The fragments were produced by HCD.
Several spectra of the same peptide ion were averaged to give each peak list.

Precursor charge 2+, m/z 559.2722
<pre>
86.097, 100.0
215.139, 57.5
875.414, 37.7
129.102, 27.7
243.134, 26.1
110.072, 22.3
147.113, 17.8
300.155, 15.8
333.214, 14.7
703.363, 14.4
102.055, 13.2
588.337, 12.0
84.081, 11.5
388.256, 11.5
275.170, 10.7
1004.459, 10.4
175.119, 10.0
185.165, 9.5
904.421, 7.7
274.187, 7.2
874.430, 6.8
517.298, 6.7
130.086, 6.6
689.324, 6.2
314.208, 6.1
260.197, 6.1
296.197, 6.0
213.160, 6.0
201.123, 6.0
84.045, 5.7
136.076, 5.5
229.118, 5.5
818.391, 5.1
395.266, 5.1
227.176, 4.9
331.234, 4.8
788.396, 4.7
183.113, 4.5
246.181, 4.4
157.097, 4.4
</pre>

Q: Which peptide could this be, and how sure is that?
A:
1. LEGN[Deamidated]N[Deamidated]AELGAK	99%

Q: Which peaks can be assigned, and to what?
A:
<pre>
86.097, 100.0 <imm(L/I)>
215.139, 57.5 <a2>
875.414, 37.7 <y9>
129.102, 27.7 <y1-H2O>
243.134, 26.1 <b2>
110.072, 22.3 <?>
147.113, 17.8 <y1>
300.155, 15.8 <b3>
333.214, 14.7 <?>
703.363, 14.4 <y7>
102.055, 13.2 <imm(E)>
588.337, 12.0 <y6>
84.081, 11.5 <imm(K-NH3)>
388.256, 11.5 <y4>
275.170, 10.7 <y3>
1004.459, 10.4 <y10>
175.119, 10.0 <?>
185.165, 9.5 <?>
904.421, 7.7 <?>
274.187, 7.2 <?>
874.430, 6.8 <?>
517.298, 6.7 <y5>
130.086, 6.6 <y1-NH3>
689.324, 6.2 <?>
314.208, 6.1 <?>
260.197, 6.1 <?>
296.197, 6.0 <?>
213.160, 6.0 <?>
201.123, 6.0 <y2-NH3>
84.045, 5.7 <imm(E-H2O)>
136.076, 5.5 <?>
229.118, 5.5 <?>
818.391, 5.1 <y8>
395.266, 5.1 <?>
227.176, 4.9 <?>
331.234, 4.8 <?>
788.396, 4.7 <?>
183.113, 4.5 <?>
246.181, 4.4 <?>
157.097, 4.4 <?>
</pre>

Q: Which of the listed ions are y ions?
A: y1, y3, y4, y5, y6, y7, y8, y9 and y10.

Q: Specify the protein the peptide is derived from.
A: Succinate--CoA ligase [ADP-forming] subunit beta (sucC, P0A836), residues 349 to 359.